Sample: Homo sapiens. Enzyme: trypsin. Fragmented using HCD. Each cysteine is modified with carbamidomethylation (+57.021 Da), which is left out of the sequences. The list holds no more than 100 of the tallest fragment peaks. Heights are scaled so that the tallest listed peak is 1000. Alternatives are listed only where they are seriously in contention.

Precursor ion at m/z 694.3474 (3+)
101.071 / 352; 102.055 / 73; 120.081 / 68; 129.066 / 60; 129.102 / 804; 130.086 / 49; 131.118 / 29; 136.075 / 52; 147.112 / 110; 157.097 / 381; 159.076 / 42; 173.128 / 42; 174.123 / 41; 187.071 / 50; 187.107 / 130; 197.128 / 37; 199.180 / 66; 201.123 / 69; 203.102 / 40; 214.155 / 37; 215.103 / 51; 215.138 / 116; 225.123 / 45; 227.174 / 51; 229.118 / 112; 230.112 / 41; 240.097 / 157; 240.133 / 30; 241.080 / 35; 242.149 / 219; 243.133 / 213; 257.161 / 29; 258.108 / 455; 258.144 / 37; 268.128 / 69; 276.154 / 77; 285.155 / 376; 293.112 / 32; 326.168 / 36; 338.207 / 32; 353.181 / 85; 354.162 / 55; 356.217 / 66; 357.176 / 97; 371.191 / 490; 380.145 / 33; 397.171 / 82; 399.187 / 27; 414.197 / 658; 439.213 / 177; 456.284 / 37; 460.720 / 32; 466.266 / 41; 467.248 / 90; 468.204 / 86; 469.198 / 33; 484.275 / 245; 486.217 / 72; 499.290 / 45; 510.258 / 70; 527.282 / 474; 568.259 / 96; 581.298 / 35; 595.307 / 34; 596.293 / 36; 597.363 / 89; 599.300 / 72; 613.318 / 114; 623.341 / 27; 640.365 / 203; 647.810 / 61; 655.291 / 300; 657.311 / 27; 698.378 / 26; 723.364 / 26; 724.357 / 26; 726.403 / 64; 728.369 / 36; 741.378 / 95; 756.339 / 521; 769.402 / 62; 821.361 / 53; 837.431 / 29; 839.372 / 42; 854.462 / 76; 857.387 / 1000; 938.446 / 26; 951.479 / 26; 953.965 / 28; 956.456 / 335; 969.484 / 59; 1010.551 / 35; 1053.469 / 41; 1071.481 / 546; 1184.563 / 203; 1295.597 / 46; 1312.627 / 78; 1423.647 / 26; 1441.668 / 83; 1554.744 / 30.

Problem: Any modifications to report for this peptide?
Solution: Yes, as follows: carbamylation on the N-terminus.

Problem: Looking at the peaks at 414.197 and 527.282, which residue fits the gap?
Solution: Observed 113.085, residue mass 113.084, matched to leucine or isoleucine (L/I).

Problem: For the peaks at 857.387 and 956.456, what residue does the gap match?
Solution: It works out to 99.069, which fits valine (V) (residue mass 99.068).

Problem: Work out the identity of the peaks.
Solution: 101.071 -> Q immonium | 102.055 -> E immonium | 129.102 -> a1 | 130.086 -> y1-NH3 | 136.075 -> Y immonium | 147.112 -> y1 | 157.097 -> b1 | 173.128 -> internal VT-CO | 187.107 -> internal DV-CO | 199.180 -> internal II-CO | 201.123 -> internal VT | 203.102 -> internal TT | 214.155 -> internal QL-CO | 215.103 -> internal DV | 215.138 -> internal EI-CO | 225.123 -> internal EI-H2O | 227.174 -> internal II | 229.118 -> internal LD | 230.112 -> internal QE-CO | 240.097 -> internal QE-H2O | 242.149 -> internal QL | 243.133 -> internal EI | 257.161 -> a2 | 258.108 -> internal QE | 258.144 -> y2-H2O | 268.128 -> b2-NH3 | 276.154 -> y2 | 285.155 -> b2 | 293.112 -> internal EY | 338.207 -> internal EII-H2O | 353.181 -> internal QEI-H2O | 356.217 -> internal EII | 357.176 -> internal QLD | 371.191 -> internal QEI | 380.145 -> internal SEY | 397.171 -> b3-NH3 | 414.197 -> b3 | 439.213 -> y3 | 484.275 -> internal QEII | 486.217 -> internal EQLD | 510.258 -> b4-NH3 | 527.282 -> b4 | 568.259 -> y4 | 623.341 -> b5-NH3 | 640.365 -> b5 | 647.810 -> y11-H2O++ | 655.291 -> y5 | 756.339 -> y6 | 769.402 -> b6 | 839.372 -> y7-H2O | 857.387 -> y7 | 938.446 -> y8-H2O | 953.965 -> y16-H2O++ | 956.456 -> y8 | 1010.551 -> b8 | 1053.469 -> y9-H2O | 1071.481 -> y9 | 1184.563 -> y10 | 1295.597 -> y11-NH3 | 1312.627 -> y11 | 1423.647 -> y12-H2O | 1441.668 -> y12 | 1554.744 -> y13

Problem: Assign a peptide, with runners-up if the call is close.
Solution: (carb)-IQEIIEQLDVTTSEYEK (very strong, 99%)

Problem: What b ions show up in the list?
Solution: b1, b2, b3, b4, b5, b6 and b8.

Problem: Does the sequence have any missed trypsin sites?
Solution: Zero.

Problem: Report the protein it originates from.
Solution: 60 kDa heat shock protein, mitochondrial (HSPD1, P10809), residues 371 to 387.